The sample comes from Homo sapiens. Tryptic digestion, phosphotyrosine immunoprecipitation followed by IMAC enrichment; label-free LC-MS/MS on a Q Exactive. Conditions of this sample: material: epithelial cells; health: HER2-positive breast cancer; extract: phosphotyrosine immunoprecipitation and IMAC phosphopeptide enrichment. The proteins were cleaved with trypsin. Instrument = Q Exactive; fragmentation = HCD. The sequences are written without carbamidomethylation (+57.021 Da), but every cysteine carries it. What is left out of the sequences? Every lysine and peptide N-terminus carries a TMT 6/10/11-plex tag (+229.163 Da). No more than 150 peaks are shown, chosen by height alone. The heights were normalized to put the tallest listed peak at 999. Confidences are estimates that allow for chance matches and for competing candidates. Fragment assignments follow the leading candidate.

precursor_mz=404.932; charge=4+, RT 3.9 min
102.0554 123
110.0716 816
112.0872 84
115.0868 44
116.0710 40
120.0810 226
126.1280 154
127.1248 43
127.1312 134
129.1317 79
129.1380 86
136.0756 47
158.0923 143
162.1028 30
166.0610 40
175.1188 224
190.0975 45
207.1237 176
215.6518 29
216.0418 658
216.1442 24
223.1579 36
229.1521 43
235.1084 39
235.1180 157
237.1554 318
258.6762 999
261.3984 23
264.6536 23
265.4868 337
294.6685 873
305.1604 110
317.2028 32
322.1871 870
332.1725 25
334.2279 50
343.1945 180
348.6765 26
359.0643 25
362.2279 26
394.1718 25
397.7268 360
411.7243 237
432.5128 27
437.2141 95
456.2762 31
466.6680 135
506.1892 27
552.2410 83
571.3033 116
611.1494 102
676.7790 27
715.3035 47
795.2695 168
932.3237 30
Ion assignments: 175.1188 = y1 +R, 322.1871 = y2 +F, 437.2141 = y3 +D, 552.2410 = y4 +D, 795.2695 = y5 +Y(+79.97), 932.3237 = y6 +H, 466.6680 = y6(2+), 317.2028 = b1 +S, 237.1554 = b2(2+) +R, 294.6685 = b3(2+) +D, 343.1945 = b4(2+) +P, 411.7243 = b5(2+) +H, 394.1718 = b7(3+) +Y(+79.97)D, 432.5128 = b8(3+) +D, 158.0923 = y1-17, 305.1604 = y2-17, 506.1892 = y7-18(2+), 456.2762 = b2-17, 571.3033 = b3-17, 207.1237 = internal PH-28, 235.1180 = internal PH, 359.0643 = internal Y(+79.97)D, 611.1494 = internal HY(+79.97)DD, 110.0716 = imm(H), 112.0872 = imm(R-17), 120.0810 = imm(F), 136.0756 = imm(Y), 216.0418 = imm(Y(ph)), 126.1280 = tag reporter, 127.1248 = tag reporter, 127.1312 = tag reporter, 129.1317 = tag reporter, 129.1380 = tag reporter
Assignment: SRDPHY(+79.97)DDFR, 0.99
Mods: phosphorylation on Y6
Elemental formula: C64[13C]4H99N19[15N]O24P
Bonds covered: 9 of 9
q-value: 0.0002
Species: Homo sapiens
Order not shown by the fragments: none